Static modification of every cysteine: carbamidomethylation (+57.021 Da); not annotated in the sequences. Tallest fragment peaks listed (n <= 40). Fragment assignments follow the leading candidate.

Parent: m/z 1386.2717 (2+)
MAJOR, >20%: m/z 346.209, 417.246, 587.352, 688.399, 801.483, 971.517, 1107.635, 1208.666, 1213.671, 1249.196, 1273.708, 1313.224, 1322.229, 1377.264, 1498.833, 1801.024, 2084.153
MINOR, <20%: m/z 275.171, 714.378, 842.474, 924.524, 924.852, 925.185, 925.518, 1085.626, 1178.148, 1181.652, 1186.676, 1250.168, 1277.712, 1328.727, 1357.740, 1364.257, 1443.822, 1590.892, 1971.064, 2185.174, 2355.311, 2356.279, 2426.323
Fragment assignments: y3 +GAK 275.17; y4 +A 346.21; y5 +A 417.25; y7 +GL 587.35; y8 +T 688.40; y9 +I 801.48; y12 +GNI 1085.63; y13 +T 1186.68; y14 +S 1273.71; y16 +GI 1443.82; y17 +F 1590.89; y19 +PL 1801.02; y22^2+ +RKE 1107.64; y24^2+ +SD 1208.67; b6 714.38; b7 +K 842.47; b8 +E 971.52; b10 +PL 1181.65; b11 +F 1328.73; b13 +GI 1498.83; b18 1971.06; b19 +I 2084.15; b20 +T 2185.17; b22 +GL 2355.31; b22^2+ 1178.15; b23 +A 2426.32; b23^2+ 1213.67; b24^2+ +A 1249.20; b25^2+ +G 1277.71; b26^2+ +A 1313.22; parent-18^2+ 1377.26
Match: ILESDRKEPLFGISTGNIITGLAAGAK, probability 99%
Mass error: +2.1 ppm; Share of listed intensity explained: 86%; Backbone bonds with an ion: 18 of 26; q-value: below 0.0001; Protein match: Carbamoyl-phosphate synthase [ammonia], mitochondrial (Cps1, Q8C196); Protein positions: 281-307; Observed mass: 2770.529 Da

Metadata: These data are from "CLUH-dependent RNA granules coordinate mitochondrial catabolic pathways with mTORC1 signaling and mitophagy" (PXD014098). The biological source of the sample is Mus musculus. Experimental condition: material: primary hepatocytes; genotype: liver-specific Cluh knockout. Peptides were generated by digestion with trypsin. Recorded with HCD fragmentation (instrument: Q Exactive).